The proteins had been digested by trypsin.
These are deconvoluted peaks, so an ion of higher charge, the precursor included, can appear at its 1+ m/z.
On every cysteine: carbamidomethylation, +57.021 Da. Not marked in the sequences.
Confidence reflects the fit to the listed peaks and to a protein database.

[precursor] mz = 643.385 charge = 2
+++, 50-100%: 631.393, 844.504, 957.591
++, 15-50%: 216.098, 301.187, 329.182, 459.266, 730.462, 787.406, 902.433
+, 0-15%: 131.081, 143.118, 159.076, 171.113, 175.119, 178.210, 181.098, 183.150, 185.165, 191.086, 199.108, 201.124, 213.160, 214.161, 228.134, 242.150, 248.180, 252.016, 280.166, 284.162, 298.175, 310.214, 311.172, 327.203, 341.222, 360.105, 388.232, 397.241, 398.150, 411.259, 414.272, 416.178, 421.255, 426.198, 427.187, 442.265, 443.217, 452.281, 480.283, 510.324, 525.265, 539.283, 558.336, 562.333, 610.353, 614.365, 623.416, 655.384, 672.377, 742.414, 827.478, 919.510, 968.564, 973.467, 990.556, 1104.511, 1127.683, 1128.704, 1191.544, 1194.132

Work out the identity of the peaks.
y1 +R (175.119) | y3 +VF (421.255) | y5 +PI (631.393) | y6 +V (730.462) | y7 +N (844.504) | y8 +I (957.591) | b2 +SA (159.076) | b3 +G (216.098) | b4 +L (329.182) | b5 +I (442.265) | b7 +NV (655.384) | y5-NH3 (614.365) | y7-NH3 (827.478) | b4-H2O (311.172) | b6-NH3 (539.283) | a2 (131.081) | a4 (301.187) | a5 (414.272) | GL-CO internal (143.118) | GL internal (171.113) | IV-CO internal (185.165) | IV internal (213.160) | IN internal (228.134) | AGL internal (242.150) | VPI internal (310.214) | INV internal (327.203) | IV internal 13C (214.161)

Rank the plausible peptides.
SAGLINVPIVFR
Certainty: firm

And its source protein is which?
Pyruvate dehydrogenase E1 component subunit beta (LOC113496524, A0A7E5VTA1, Trichoplusia ni), residues 134 to 145.

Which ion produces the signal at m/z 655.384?
m/z 655.384 = b7; the first 7 residues (SAGLINV), charge 1+.